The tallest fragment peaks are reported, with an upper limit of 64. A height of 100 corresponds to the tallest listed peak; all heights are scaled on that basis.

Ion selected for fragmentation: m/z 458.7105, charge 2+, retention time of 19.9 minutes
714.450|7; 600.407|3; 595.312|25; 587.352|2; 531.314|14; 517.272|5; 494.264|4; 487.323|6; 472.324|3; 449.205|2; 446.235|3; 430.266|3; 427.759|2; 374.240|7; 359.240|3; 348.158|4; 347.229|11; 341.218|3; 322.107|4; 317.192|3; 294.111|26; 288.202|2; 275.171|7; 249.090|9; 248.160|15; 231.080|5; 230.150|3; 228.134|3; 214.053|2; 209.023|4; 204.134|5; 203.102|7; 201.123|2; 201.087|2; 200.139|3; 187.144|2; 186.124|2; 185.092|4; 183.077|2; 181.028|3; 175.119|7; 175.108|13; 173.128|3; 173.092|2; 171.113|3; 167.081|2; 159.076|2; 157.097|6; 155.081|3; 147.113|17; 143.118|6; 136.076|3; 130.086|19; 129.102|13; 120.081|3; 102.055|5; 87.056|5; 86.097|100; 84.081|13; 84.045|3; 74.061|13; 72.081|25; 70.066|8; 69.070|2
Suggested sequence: C(triox)GITM(ox)VTK
Match confidence: good
Mods: trioxidation on C1 and oxidation on M5 | Formula: C35H65N9O15S2 | Calculated monoisotopic mass: 915.4042 Da | Precursor error: +2.5 ppm | Explained intensity: 69% | Cleavages seen: 6 of 7 | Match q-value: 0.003 | Taxon: Acetivibrio thermocellus | Observed mass: 915.406 Da
Peak annotations:
147.113 → y1
248.160 → y2
347.229 → y3
494.264 → y4
595.312 → y5
209.023 → b2
322.107 → b3
129.102 → y1-H2O
130.086 → y1-NH3
230.150 → y2-H2O
430.266 → y4-CH4SO
531.314 → y5-CH4SO
181.028 → a2
294.111 → a3
143.118 → internal GI-CO
171.113 → internal GI
173.128 → internal VT-CO
201.123 → internal VT
231.080 → internal TM(ox)-H2O
249.090 → internal TM(ox)
348.158 → internal TM(ox)V
449.205 → internal TM(ox)VT
72.081 → imm(V)
74.061 → imm(T)
84.081 → imm(K-NH3)
86.097 → imm(L/I)

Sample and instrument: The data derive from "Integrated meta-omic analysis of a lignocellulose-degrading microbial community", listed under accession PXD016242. The sample: organism: SEM1b microbial consortium (Ruminiclostridium thermocellum, Coprothermobacter proteolyticus, Methanothermobacter thermautotrophicus and others); material: cells from culture; medium: spruce cellulose medium; time: 23 h. Proteolytic enzyme: trypsin. Setup: Q Exactive, HCD.